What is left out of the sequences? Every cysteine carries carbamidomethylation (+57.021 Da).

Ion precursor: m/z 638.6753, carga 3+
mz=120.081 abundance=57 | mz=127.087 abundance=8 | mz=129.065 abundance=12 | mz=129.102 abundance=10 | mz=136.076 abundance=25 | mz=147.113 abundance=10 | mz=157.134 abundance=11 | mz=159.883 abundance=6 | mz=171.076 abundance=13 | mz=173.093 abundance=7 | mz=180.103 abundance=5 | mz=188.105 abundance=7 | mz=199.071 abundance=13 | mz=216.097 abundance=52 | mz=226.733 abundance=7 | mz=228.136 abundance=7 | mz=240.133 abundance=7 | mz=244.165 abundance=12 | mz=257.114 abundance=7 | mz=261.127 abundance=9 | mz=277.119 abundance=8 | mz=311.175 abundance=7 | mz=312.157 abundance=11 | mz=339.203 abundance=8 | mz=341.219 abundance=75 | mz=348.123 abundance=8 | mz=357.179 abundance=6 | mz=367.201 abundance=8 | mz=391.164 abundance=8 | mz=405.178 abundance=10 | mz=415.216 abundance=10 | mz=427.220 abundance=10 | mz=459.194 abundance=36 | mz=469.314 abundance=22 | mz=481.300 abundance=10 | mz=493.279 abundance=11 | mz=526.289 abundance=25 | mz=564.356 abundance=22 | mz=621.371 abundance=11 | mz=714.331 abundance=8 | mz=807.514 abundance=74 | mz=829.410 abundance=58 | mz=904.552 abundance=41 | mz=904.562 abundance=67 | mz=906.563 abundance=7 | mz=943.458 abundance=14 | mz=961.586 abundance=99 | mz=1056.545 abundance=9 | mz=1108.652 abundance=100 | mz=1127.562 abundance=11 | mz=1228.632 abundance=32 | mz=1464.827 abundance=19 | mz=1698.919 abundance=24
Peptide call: TNSFENLFGPPLQKPPK (prob. 0.99)
Monoisotopic mass: 1913.0047 Da; Precursor mass error: -0.3 ppm; Share of listed intensity explained: 60%; Backbone bonds with an ion: 10 of 16; Taxon: Trichoplusia ni; Order not shown by the fragments: T1-N2, S3-F4, E5-L7, P11-Q13
Ions assigned:
ion	m/z
imm(F)	120.081
y1-H2O+	129.102
y1+	147.113
a2+	188.105
b2-NH3+	199.071
b2+	216.097
int. NL	228.136
y2+	244.165
int. FE	277.119
int. PLQ	339.203
y3+	341.219
int. ENL	357.179
int. FEN	391.164
y4+	469.314
y9++	481.300
y7+	807.514
y8+	904.562
y9+	961.586
y10+	1108.652
y13+	1464.827
y15+	1698.919

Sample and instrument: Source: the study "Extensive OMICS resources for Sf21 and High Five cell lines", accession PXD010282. Species listed for the study: Spodoptera frugiperda and Trichoplusia ni. Recorded for this sample: strain: High Five; material: cells; extract: tryptic peptides, high pH reversed-phase prefractionated; method: MaxQuant Andromeda peak list, HCD FTMS. Digestion: trypsin. These are deconvoluted peaks, so an ion of higher charge, the precursor included, can appear at its 1+ m/z.